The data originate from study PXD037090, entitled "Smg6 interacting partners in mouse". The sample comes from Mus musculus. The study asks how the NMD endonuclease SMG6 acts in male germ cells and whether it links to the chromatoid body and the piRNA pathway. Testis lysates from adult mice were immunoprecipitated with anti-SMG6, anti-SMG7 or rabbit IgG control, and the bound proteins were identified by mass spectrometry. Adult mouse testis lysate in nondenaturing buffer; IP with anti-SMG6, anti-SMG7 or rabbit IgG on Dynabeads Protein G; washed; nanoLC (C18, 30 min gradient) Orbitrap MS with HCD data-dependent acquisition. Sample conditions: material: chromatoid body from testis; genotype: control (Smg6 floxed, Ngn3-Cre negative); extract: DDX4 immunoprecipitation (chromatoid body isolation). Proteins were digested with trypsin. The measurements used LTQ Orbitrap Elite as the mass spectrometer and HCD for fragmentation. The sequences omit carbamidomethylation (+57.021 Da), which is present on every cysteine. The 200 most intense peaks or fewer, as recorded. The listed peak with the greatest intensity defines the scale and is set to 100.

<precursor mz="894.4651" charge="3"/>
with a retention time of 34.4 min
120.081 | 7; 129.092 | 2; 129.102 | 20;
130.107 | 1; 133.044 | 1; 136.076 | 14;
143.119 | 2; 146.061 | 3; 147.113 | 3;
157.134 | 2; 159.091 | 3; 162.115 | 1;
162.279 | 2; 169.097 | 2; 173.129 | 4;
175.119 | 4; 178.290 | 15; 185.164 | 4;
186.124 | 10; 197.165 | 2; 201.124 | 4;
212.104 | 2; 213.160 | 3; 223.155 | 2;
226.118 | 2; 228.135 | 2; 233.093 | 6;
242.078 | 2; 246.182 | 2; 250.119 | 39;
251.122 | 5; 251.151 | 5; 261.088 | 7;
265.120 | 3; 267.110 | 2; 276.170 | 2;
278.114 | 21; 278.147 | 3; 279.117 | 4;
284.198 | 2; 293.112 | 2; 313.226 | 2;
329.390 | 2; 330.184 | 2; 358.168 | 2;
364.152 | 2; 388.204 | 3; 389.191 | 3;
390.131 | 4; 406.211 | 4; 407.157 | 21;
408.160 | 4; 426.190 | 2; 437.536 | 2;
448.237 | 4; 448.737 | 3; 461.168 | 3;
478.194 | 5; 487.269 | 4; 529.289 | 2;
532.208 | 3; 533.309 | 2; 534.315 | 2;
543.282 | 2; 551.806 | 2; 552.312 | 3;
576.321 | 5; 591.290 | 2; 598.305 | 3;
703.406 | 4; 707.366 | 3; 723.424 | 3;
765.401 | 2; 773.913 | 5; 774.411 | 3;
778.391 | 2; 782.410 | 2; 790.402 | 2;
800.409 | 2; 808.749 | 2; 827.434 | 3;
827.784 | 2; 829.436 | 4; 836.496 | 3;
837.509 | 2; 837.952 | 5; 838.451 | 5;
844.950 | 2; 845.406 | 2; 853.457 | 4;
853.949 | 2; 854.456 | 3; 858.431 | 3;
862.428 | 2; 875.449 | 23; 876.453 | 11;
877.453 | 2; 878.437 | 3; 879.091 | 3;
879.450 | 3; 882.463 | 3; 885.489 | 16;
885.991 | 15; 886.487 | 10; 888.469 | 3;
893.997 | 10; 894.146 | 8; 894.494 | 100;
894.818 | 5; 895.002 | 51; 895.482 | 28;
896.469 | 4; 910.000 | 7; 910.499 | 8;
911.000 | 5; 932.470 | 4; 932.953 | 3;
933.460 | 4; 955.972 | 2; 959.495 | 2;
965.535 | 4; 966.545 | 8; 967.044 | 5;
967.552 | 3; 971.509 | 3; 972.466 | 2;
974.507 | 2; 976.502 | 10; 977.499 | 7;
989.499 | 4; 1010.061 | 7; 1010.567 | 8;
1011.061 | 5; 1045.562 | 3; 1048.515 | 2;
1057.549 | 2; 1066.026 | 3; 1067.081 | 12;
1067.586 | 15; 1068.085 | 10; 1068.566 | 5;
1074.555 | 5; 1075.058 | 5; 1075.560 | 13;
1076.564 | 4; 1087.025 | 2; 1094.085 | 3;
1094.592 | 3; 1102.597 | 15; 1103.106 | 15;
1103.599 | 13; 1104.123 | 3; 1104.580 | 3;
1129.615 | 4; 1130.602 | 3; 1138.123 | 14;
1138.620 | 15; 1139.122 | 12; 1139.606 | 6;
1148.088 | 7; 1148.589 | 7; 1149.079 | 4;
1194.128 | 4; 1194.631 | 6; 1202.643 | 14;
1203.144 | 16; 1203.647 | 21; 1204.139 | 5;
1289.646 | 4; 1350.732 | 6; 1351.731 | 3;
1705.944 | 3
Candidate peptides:
1. NYEAANSLIQNLFKVTPAMGIQMK (confidence 99%)
Mods: none
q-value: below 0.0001
Species: Mus musculus
Assigned peaks:
immonium F 120.081
y1-H2O+ 129.102
y1-H2O+ isotope 130.107
immonium Y 136.076
y1+ 147.113
PA internal 169.097
SL-CO internal 173.129
SL internal 201.124
NL internal 228.135
a2+ 250.119
a2+ isotope 251.122
b2-NH3+ 261.088
YE-CO internal 265.120
FK internal 276.170
b2+ 278.114
b2+ isotope 279.117
YE internal 293.112
YEA internal 364.152
y3-H2O+ 388.204
y3-NH3+ 389.191
b3-NH3+ 390.131
y3+ 406.211
b3+ 407.157
b3+ isotope 408.160
b4-NH3+ 461.168
b4+ 478.194
y10-H2O++ 529.289
b5-NH3+ 532.208
y5+ 576.321
PAMGIQ internal 598.305
y6+ 707.366
y7+ 778.391
b15-NH3++ 844.950
b15++ 853.457
y8-NH3+ 858.431
y8+ 875.449
y8+ isotope 876.453
y8+ 2nd isotope 877.453
precursor-H2O+++ 888.469
y16++ 910.000
y16++ isotope 910.499
y16++ 2nd isotope 911.000
y17++ 966.545
y17++ isotope 967.044
y17++ 2nd isotope 967.552
y9+ 976.502
y9+ isotope 977.499
y18++ 1010.061
y18++ isotope 1010.567
y18++ 2nd isotope 1011.061
y10-H2O+ 1057.549
y19++ 1067.081
y19++ isotope 1067.586
y19++ 2nd isotope 1068.085
y10+ 1075.560
y10+ isotope 1076.564
y20-NH3++ 1094.085
y20-NH3++ isotope 1094.592
y20++ 1102.597
y20++ isotope 1103.106
y20++ 2nd isotope 1103.599
y21-NH3++ 1129.615
y21++ 1138.123
y21++ isotope 1138.620
y21++ 2nd isotope 1139.122
b22-NH3++ 1194.128
b22-NH3++ isotope 1194.631
b22++ 1202.643
b22++ isotope 1203.144
b22++ 2nd isotope 1203.647
b22++ 3rd isotope 1204.139
y12+ 1350.732
y12+ isotope 1351.731
y15+ 1705.944